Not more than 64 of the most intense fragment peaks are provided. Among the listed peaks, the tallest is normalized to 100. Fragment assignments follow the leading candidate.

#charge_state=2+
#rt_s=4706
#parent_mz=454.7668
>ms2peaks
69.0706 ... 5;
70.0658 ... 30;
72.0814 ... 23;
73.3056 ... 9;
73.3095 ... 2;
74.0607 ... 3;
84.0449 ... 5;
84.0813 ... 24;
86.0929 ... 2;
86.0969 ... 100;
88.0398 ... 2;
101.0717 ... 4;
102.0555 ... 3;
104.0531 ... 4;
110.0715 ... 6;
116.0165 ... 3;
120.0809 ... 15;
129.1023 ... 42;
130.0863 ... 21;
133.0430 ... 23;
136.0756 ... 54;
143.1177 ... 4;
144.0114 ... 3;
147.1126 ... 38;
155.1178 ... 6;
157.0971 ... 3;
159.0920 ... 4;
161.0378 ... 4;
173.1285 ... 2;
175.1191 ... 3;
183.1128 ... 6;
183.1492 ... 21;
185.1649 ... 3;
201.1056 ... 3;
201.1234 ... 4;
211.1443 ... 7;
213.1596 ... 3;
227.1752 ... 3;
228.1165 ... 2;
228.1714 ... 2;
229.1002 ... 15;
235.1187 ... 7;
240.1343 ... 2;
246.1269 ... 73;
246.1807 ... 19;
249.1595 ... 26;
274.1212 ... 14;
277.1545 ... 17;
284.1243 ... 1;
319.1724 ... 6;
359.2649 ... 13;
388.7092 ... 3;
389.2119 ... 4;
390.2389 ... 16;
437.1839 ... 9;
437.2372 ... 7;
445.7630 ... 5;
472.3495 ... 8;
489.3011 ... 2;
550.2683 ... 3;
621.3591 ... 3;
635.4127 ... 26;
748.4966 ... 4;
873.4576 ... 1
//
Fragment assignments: y1 = 147.1126, y2 = 246.1807, y3 = 359.2649, y4 = 472.3495, y5 = 635.4127, y6 = 748.4966, b2 = 274.1212, b3 = 437.1839, b4 = 550.2683, y1-H2O = 129.1023, y1-NH3 = 130.0863, y2-H2O = 228.1714, a1 = 133.0430, a2 = 246.1269, precursor-H2O²⁺ = 445.7630, int. LV-CO = 185.1649, int. LV = 213.1596, int. IL = 227.1752, int. LY-CO = 249.1595, int. LY = 277.1545, int. LYI = 390.2389, V immonium = 72.0814, K-NH3 immonium = 84.0813, L/I immonium = 86.0969, Y immonium = 136.0756
Candidate peptides:
- C(+57.02)LYILVK (99%)
Modified residues: carbamidomethylation on C1; Molecular formula: C43H73N9O10S; Theoretical neutral mass: 907.5201 Da; Mass error: -1.2 ppm; Share of listed intensity explained: 73%; Protein: Uncharacterized protein (NEMVEDRAFT_v1g238047, A7RG96); Species: Nematostella vectensis; Stretches of unproven order: none

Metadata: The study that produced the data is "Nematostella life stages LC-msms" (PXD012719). Species sampled: Nematostella vectensis. Proteolysis: trypsin. The fragmentation method was HCD, and the measurements were made on Q Exactive.